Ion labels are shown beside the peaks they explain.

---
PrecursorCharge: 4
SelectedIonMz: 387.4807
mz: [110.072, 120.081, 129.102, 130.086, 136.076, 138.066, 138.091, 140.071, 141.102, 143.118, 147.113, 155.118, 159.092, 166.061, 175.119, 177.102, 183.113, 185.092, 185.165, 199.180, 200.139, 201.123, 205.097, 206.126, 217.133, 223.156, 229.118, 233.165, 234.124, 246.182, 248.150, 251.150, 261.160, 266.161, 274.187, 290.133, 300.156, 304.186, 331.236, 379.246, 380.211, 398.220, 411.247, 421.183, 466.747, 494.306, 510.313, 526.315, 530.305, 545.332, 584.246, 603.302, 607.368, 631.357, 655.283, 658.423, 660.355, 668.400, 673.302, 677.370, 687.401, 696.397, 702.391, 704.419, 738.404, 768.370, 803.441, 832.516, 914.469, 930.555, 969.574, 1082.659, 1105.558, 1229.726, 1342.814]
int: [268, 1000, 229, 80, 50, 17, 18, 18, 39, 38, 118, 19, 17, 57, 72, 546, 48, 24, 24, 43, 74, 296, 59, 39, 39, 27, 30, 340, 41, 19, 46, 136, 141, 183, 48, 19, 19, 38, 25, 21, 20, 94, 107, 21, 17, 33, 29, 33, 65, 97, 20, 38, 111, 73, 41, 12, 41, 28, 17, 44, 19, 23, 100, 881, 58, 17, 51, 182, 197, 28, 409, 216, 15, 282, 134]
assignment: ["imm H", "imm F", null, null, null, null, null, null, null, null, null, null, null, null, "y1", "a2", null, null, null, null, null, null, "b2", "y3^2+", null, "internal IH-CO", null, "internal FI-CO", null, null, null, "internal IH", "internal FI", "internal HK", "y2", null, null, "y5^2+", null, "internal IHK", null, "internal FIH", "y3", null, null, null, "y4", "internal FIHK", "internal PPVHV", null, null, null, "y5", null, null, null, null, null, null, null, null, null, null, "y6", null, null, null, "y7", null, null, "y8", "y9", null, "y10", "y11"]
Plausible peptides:
1) GFIFIHKPPVHVR (almost certain)
Molecular formula: C76H115N21O14
Calculated monoisotopic mass: 1545.8932 Da
Explained intensity: 69%
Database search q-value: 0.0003
From protein: FACT complex subunit SSRP1 (NEMVEDRAFT_v1g110962, A7SAG6)
Location: 349-361

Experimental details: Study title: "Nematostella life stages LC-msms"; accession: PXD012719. The sample was obtained from Nematostella vectensis. Proteins were proteolysed with trypsin. The measurements were made on Q Exactive. Charge deconvolution was applied to those fragments whose charge was readable.